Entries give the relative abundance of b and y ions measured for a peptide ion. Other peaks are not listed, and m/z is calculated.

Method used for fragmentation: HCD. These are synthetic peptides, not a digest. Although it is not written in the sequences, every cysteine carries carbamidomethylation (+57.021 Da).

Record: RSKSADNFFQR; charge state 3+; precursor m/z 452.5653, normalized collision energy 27
175.119 110 y1
225.627 31 y3^2
230.137 18 b4^2
244.140 21 b2
265.656 69 b5^2
299.161 63 y4^2
303.178 224 y2
323.169 348 b6^2
356.182 10 y5^2
372.235 69 b3
380.191 64 b7^2
413.696 9 y6^2
450.246 999 y3
453.725 81 b8^2
459.267 38 b4
527.259 18 b9^2
530.305 162 b5
556.778 5 y9^2
591.289 12 b10^2
597.314 501 y4
600.294 23 y10^2
645.331 200 b6
711.357 297 y5
759.374 72 b7
826.384 95 y6
897.421 17 y7
906.443 19 b8
984.453 13 y8
1053.511 6 b9

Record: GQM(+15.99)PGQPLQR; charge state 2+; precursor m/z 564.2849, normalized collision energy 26
175.119 64 y1
186.087 281 b2
303.178 26 y2
333.123 373 b3
398.227 37 y7^2
430.175 19 b4
471.745 502 y8^2
487.197 13 b5
513.314 296 y4
615.255 85 b6
641.373 31 y5
698.394 42 y6
795.447 999 y7
942.483 121 y8
953.451 27 b9

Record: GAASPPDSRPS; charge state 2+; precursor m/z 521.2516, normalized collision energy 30
129.066 61 b2
200.103 115 b3
203.103 15 y2
287.135 136 b4
329.661 54 y6^2
359.204 3 y3
378.188 999 y7^2
384.188 21 b5
421.704 74 y8^2
446.236 81 y4
457.222 3 y9^2
561.263 24 y5
596.267 1 b7
658.315 222 y6
755.368 510 y7
839.401 5 b9
842.400 73 y8
913.437 19 y9

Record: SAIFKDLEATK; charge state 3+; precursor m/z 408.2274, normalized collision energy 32
147.113 300 y1
159.076 447 b2
248.160 270 y2
272.160 43 b3
319.198 290 y3
402.727 304 y7^2
448.240 194 y4
476.261 475 y8^2
532.803 100 y9^2
561.324 268 y5
568.322 47 y10^2
662.351 33 b6
676.351 999 y6
775.435 12 b7
804.446 610 y7
951.515 280 y8

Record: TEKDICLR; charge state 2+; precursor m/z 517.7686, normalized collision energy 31
175.119 170 y1
231.098 288 b2
288.203 45 y2
402.723 999 y6^2
448.234 189 y3
467.245 165 y7^2
474.219 148 b4
561.318 370 y4
587.304 43 b5
676.345 937 y5
804.440 696 y6